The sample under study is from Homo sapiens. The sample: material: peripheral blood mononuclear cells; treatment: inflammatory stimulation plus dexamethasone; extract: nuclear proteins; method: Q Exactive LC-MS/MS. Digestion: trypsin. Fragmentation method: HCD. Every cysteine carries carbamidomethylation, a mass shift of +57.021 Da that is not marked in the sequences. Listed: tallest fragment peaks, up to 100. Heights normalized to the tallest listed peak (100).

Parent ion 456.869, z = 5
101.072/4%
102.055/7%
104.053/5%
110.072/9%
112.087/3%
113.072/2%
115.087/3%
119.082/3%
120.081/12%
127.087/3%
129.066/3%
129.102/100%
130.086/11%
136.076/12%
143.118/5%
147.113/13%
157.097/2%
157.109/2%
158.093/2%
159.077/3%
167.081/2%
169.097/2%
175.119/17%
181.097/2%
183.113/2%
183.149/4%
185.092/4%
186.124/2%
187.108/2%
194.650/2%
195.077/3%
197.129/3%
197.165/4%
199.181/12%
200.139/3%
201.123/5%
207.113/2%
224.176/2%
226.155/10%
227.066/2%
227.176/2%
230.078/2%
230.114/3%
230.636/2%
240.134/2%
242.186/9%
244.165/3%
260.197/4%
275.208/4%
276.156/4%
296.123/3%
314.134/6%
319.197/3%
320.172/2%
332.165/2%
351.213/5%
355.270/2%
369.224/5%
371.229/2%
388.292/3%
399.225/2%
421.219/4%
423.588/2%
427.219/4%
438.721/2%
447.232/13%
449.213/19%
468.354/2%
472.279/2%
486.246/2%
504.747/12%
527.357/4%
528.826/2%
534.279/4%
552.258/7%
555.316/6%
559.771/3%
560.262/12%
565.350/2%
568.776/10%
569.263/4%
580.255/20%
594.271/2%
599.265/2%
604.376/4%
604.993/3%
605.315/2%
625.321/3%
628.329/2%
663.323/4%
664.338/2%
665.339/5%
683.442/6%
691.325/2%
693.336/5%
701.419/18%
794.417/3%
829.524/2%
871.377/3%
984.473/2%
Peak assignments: 147.113 y1+, 275.208 y2+, 388.292 y3+, 194.650 y3++, 701.419 y6+, 351.213 y6++, 528.826 y9++, 794.417 y14++, 604.993 y16+++, 227.176 b2+, 355.270 b3+, 468.354 b4+, 129.102 y1-H2O+, 130.086 y1-NH3+, 199.181 a2+, 102.055 imm E
Likeliest peptide: ILKLPKEEDSANLKPSELKK [0.99]
Bonds covered: 9 of 19
Protein match: CD2-associated protein (CD2AP, Q9Y5K6)
Location: 518-537
Protein's organism: Homo sapiens